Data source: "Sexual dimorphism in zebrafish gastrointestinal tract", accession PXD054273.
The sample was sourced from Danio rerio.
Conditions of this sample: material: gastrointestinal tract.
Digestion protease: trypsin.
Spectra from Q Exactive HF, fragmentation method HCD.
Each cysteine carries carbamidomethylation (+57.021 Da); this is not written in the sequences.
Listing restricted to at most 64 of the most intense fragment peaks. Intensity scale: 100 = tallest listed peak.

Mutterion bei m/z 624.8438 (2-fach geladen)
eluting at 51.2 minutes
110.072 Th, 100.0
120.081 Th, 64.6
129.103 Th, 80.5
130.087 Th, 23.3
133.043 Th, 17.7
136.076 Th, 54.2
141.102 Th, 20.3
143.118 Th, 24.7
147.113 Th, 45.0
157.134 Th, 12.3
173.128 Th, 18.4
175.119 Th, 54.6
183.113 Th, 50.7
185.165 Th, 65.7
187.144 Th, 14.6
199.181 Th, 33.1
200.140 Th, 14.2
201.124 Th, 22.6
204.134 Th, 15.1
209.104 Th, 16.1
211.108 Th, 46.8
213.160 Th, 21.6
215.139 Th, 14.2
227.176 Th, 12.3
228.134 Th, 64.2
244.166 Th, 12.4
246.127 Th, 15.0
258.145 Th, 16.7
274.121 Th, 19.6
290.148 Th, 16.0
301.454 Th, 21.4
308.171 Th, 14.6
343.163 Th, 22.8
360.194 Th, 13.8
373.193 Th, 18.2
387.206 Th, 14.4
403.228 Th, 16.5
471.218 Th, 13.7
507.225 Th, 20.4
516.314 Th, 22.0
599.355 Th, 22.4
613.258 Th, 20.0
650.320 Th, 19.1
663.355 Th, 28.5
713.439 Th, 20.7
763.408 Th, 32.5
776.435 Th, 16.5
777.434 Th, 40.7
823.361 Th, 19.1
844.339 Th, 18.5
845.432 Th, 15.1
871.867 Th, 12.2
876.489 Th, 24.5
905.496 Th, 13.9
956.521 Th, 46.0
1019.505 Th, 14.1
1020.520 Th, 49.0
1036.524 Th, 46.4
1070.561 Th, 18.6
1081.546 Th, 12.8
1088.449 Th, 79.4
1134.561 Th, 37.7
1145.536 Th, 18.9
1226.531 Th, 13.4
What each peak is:
- 147.113: y1 +K
- 650.320: y6
- 763.408: y7 +I
- 876.489: y8 +L
- 1036.524: y9 +C
- 213.160: b2 +IV
- 373.193: b3 +C
- 599.355: b5 +LI
- 129.103: y1-18
- 130.087: y1-17
- 1019.505: y9-17
- 185.165: a2
- 387.206: CLI internal
- 120.081: imm(F)
- 133.043: imm(C(cam))
Assignment: IVCLIQNGGFK [99%]
PTMs: only the fixed ones
Precursor error: +2.7 ppm
Matched intensity: 28%
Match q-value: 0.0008
Protein match: Signal recognition particle subunit SRP72 (srp72, A0AC58H971)
Location: 49-59
Stretches of unproven order: I1-V2, Q6-F10
Probably mixed in: INDQLM[Oxidation]LLDR, charge 2, m/z 623.83; its peaks: y1 175.119, b2 228.134, b3 343.163, y3 403.228, b4 471.218, y4 516.314, y6 776.435